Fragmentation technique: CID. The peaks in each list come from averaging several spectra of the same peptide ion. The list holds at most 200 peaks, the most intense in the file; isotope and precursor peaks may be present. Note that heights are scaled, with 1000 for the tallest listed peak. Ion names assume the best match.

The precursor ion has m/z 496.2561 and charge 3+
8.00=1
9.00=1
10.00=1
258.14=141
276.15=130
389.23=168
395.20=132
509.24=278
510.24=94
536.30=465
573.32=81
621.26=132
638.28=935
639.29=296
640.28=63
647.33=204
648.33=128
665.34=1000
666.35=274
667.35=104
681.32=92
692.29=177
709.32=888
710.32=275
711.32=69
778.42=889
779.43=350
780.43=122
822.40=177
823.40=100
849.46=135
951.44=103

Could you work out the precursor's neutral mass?
1485.746 Da, obtained as 3 × (m/z − 1.00728).

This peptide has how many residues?
13 residues long.

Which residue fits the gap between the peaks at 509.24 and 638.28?
The peaks are 129.04 apart, matching glutamate (E) with residue mass 129.04.

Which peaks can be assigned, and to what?
276.15 y2 +EK, 389.23 y3 +I, 536.30 y4 +F, 665.34 y5 +E, 778.42 y6 +L, 849.46 y7 +A, 395.20 b4, 509.24 b5 +N, 638.28 b6 +E, 709.32 b7 +A, 822.40 b8 +L, 951.44 b9 +E, 258.14 y2-H2O, 647.33 y5-H2O, 621.26 b6-NH3, 692.29 b7-NH3, 681.32 a7, 510.24 b5 iso1, 639.29 b6 iso1, 640.28 b6 iso2, 648.33 y5-H2O iso1, 666.35 y5 iso1, 667.35 y5 iso2, 710.32 b7 iso1, 711.32 b7 iso2, 779.43 y6 iso1, 780.43 y6 iso2, 823.40 b8 iso1

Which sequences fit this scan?
1) SGHLNEALEFIEK (prob. 0.99)

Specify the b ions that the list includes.
b4, b5, b6, b7, b8 and b9.

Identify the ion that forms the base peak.
m/z 665.34: y5, the last 5 residues (EFIEK), charge 1+.

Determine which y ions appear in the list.
y2, y3, y4, y5, y6 and y7.